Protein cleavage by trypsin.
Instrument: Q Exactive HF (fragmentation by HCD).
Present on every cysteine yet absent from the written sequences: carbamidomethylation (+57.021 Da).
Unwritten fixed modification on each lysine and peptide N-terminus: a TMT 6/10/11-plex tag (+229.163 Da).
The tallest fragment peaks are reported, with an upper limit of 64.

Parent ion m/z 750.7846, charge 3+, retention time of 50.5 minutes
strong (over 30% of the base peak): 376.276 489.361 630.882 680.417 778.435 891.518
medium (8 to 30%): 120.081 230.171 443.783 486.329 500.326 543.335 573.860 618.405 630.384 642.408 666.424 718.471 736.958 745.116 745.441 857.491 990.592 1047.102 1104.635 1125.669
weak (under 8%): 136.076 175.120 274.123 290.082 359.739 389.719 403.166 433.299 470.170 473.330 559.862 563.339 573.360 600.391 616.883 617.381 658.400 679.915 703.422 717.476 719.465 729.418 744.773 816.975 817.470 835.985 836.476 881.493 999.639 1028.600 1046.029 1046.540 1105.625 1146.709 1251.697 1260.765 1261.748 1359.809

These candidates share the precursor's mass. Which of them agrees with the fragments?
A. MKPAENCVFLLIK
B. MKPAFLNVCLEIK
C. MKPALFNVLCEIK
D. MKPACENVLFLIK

Best fit: C

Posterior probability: 0.99
Interpreted peaks:
b7++: 630.882
b8++: 680.417
y4: 778.435
y1: 376.276
y5: 891.518
y2: 489.361
cleaved tag: 230.171
b9++: 736.958
y3: 618.405
b6++: 573.860
b5++: 500.326
p-NH3+++: 745.116
b2: 718.471
imm(F): 120.081
b4++: 443.783
y7: 1104.635
y6: 990.592
b2++: 359.739
b7: 1260.765
b11++: 881.493
b10++ iso1: 817.470
y4++: 389.719
b10++: 816.975
y8: 1251.697
internal-CE: 290.082
b5: 999.639
y3-H2O: 600.391
p-H2O+++: 744.773
b6: 1146.709
internal-LCE: 403.166
internal-LC: 274.123
Looks chimeric with: EALVSQPSSPGLLQSLLER (3+, m/z 751.76): y1 175.120, b3 543.335, b4 642.408, b6 857.491, y10 1125.669